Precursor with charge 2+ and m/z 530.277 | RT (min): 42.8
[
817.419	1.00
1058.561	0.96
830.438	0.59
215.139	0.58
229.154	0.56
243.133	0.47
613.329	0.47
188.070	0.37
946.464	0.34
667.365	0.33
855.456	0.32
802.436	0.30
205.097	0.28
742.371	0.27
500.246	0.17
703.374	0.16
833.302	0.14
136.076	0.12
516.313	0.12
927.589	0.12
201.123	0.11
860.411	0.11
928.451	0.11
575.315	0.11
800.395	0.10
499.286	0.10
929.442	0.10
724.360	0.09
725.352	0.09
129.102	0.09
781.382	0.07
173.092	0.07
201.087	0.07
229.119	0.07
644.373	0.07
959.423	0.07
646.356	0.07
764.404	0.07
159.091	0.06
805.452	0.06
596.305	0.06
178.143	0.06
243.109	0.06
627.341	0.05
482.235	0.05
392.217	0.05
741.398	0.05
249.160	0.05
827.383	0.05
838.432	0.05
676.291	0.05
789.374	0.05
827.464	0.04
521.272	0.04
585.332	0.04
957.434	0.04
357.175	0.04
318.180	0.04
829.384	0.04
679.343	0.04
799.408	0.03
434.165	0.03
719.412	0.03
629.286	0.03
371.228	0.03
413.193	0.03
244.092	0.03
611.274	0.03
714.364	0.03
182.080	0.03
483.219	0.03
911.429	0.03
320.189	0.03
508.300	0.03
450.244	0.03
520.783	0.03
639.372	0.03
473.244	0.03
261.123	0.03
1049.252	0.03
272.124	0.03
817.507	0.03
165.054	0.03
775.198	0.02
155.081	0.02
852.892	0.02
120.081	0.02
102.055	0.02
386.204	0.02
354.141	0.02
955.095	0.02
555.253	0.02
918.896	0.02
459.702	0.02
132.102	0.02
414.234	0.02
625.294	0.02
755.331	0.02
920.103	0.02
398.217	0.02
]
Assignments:
mz,ion
102.055,imm E
159.091,imm W
205.097,y1
215.139,a2
243.109,int NGA
243.133,b2
244.092,int EN
318.180,y2
357.175,b3
371.228,int KEL
386.204,int GAKE
521.272,precursor-H2O^2
575.315,y4
585.332,a6
596.305,b6-NH3
613.329,b6
646.356,y5
703.374,y6
724.360,b7-H2O
725.352,b7-NH3
742.371,b7
799.408,y7-H2O
800.395,y7-NH3
817.419,y7
827.464,a8
838.432,b8-NH3
855.456,b8
928.451,y8-H2O
929.442,y8-NH3
946.464,y8
Shortlist:
  IENGAKELW | 0.99
Monoisotopic mass: 1058.5397 Da | Share of listed intensity explained: 45% | Bonds covered: 8 of 8 | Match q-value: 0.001 | Source protein: Alpha-(1,6)-fucosyltransferase (FUT8, Q9BYC5) | Neutral mass: 1058.539 Da | Order not fixed by the main ion series: none
Likely also present: AEALELHDY, 2+, precursor 530.75. Ions: y1 182.080, b2 201.087, b3 272.124, y3 434.165, y5 676.291, y6 789.374, y7 860.411

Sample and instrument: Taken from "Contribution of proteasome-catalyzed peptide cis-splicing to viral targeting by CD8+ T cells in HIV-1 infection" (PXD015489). The origin of the sample is Homo sapiens. Recorded for this sample: strain: C8166; material: T cell line cells; treatment: HIV-1 IIIB infection; extract: HLA class I-bound peptides (W6/32 immunoprecipitation). Keep in mind that nobody digested this sample with a protease before measuring it. Tandem mass spectra were obtained on Orbitrap Fusion Lumos.